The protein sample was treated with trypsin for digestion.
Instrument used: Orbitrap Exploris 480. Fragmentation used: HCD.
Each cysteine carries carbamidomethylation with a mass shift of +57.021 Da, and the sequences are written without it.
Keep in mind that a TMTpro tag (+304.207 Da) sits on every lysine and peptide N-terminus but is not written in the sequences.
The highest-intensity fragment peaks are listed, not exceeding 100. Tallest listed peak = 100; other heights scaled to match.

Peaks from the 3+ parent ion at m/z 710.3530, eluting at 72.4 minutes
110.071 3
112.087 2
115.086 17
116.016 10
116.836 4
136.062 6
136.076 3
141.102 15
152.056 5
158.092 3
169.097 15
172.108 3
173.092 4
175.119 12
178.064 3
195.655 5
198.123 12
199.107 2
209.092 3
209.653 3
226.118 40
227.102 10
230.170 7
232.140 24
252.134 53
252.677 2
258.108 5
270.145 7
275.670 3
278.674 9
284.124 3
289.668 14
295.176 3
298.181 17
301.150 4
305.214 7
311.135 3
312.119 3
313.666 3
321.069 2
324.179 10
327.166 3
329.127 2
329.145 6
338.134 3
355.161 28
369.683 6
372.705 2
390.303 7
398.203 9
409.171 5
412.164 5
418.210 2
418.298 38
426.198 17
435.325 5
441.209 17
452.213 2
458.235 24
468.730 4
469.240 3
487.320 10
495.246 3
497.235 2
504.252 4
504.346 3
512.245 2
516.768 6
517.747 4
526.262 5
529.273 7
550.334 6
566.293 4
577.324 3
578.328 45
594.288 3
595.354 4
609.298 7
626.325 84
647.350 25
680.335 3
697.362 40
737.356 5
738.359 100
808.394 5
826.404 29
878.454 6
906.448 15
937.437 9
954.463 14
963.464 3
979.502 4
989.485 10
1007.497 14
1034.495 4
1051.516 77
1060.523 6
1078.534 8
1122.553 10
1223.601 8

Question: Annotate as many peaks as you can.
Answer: y1 +R = 175.119; y2 +G = 232.140; y4 +PE = 458.235; y5 +A = 529.273; y6 +P = 626.325; y6(2+) = 313.666; y7 +A = 697.362; y8 +E = 826.404; y9 +Q = 954.463; y10 +P = 1051.516; y10(2+) = 526.262; y11 +A = 1122.553; y12 +T = 1223.601; b1 +L = 418.298; b2 +C = 578.328; b3 +C = 738.359; b5 +PA = 906.448; b6 +T = 1007.497; b7 +A = 1078.534; y1-NH3 = 158.092; y4-NH3 = 441.209; y5-NH3 = 512.245; y6-NH3 = 609.298; y7-NH3 = 680.335; y8-H2O = 808.394; y9-NH3 = 937.437; y9-H2O(2+) = 468.730; y10-NH3 = 1034.495; y10-NH3(2+) = 517.747; b6-H2O = 989.485; b7-H2O = 1060.523; a1 = 390.303; a2 = 550.334; a5 = 878.454; a6 = 979.502; internal PA-CO = 141.102; internal PA = 169.097; internal AT = 173.092; internal PQ-CO = 198.123; internal PE-CO = 199.107; internal PE-H2O = 209.092; internal PQ = 226.118; internal PE = 227.102; internal PAT-H2O = 252.134; internal QE = 258.108; internal PAT = 270.145; internal PEG = 284.124; internal QEA-H2O = 311.135; internal CC = 321.069; internal CPA = 329.127; internal QEA = 329.145; internal PQE = 355.161; internal TAPQ = 398.203; internal APQE = 426.198; internal PAPEG = 452.213; internal PATAPQ = 566.293; internal PQEAPA = 594.288; imm R-NH3 = 112.087; intact tag = 305.214

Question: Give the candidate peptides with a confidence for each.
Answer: LCCPATAPQEAPAPEGR
Conf.: almost certain, 99%

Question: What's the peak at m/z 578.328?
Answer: m/z 578.328 is identified as b2, representing the first 2 residues (LC), charge 1+.